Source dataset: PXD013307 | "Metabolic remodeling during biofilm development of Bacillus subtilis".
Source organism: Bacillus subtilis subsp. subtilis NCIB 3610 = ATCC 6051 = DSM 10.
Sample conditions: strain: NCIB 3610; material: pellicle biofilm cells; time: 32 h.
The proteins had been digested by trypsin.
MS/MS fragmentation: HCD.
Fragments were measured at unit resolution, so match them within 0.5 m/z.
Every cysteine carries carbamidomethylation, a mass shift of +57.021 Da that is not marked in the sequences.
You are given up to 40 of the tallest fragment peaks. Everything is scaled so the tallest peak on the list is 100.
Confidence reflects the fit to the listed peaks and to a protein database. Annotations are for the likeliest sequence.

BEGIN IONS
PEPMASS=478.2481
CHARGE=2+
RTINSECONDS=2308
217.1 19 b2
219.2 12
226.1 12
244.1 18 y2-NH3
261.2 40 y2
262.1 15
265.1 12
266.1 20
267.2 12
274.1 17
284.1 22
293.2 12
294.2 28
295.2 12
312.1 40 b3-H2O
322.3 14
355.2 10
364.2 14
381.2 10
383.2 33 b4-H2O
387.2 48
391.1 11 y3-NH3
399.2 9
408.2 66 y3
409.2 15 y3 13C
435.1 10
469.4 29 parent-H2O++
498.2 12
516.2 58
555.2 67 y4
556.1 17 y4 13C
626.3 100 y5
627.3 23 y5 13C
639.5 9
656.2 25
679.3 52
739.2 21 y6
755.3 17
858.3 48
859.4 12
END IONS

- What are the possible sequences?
  #1 ESIAFFNK: 0.99

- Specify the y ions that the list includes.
  y2, y3, y4, y5 and y6.